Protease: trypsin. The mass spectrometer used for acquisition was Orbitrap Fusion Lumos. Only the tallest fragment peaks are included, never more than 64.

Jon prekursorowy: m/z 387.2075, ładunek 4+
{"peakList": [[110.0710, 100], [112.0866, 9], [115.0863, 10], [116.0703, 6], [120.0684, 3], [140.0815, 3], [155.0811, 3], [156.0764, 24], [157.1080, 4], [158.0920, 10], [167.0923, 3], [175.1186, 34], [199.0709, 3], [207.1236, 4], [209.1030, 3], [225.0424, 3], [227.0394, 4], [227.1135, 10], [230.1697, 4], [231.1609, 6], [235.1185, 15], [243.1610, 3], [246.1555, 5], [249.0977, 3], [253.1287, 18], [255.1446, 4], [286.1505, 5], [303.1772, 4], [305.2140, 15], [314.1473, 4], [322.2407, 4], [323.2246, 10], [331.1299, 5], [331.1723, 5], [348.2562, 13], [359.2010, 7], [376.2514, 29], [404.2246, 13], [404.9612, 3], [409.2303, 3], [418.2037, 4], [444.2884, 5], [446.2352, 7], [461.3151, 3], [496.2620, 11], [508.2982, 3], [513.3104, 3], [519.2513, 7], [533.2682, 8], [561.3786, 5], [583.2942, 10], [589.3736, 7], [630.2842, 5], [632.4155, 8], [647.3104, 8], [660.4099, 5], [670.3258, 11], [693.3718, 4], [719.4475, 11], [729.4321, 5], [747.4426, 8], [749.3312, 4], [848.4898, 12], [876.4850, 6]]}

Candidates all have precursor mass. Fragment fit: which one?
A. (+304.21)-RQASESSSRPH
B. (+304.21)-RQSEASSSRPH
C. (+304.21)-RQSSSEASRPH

Selected: A, (+304.21)-RQASESSSRPH. Count of matched b and y ions: 12 for A, 10 for B and 7 for C.

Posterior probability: 99%
Peak labels: 110.0710 = imm(H); 156.0764 = y1; 253.1287 = y2; 305.2140 = tag ion; 235.1185 = y2-H2O; 848.4898 = a5; 670.3258 = y6; 719.4475 = a4; 496.2620 = y4; 583.2942 = y5; 112.0866 = imm(R-NH3); 747.4426 = b4; 632.4155 = a3; 589.3736 = b2; 876.4850 = b5; 231.1609 = b1 2+; 561.3786 = a2; 729.4321 = b4-H2O; 660.4099 = b3; 331.1723 = internal-SSR; 418.2037 = internal-SSSR; 461.3151 = b1; 409.2303 = y3